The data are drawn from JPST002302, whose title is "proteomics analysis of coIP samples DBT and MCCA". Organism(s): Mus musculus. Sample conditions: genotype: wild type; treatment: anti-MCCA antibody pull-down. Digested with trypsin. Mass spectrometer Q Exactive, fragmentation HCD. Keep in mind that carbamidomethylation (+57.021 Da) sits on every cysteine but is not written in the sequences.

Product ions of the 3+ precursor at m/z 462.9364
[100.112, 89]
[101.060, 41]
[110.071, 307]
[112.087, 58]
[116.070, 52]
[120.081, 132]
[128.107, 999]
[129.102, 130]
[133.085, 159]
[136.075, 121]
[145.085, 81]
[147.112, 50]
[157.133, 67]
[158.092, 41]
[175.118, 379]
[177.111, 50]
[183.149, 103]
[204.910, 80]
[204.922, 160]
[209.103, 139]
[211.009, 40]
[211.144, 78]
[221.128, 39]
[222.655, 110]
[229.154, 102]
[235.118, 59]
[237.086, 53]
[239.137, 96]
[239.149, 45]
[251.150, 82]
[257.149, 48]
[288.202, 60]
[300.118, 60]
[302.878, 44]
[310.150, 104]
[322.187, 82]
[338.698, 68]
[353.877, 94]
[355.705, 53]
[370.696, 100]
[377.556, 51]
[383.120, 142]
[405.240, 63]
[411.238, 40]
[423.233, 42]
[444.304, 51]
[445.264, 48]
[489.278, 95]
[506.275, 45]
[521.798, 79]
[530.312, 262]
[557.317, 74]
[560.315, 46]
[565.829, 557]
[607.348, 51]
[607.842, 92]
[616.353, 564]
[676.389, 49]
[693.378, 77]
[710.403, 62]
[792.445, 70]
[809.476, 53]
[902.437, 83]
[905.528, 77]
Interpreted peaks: a1+ 128.107 | y10++ 616.353 | y9++ 565.829 | y1+ 175.118 | Imm-H 110.071 | y8++ 530.312 | internal AH 209.103 | y3++ 222.655 | internal TAH 310.150 | a2+ 229.154 | b2-H2O+ 239.137 | y8+++ 353.877 | y10-NH3++ 607.842 | internal HL 251.150 | internal AHL 322.187 | y8-NH3++ 521.798 | y5-NH3+ 693.378 | y7-NH3+ 905.528 | y9-NH3++ 557.317 | y6-NH3+ 792.445 | y6++ 405.240 | y5+ 710.403 | Imm-R-NH3 112.087 | y6+ 809.476 | y5++ 355.705 | y3+ 444.304 | y9+++ 377.556 | y10-H2O++ 607.348 | b2+ 257.149 | b5-H2O+ 560.315 | internal TAHL 423.233 | y1-NH3+ 158.092 | y10+++ 411.238
Match: [Acetyl]-ITAHLVHELRR
Confidence: good
Calculated mass: 1385.7892 Da; Precursor error: -1.3 ppm; Intensity explained: 67%; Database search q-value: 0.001; Measured neutral mass: 1385.787 Da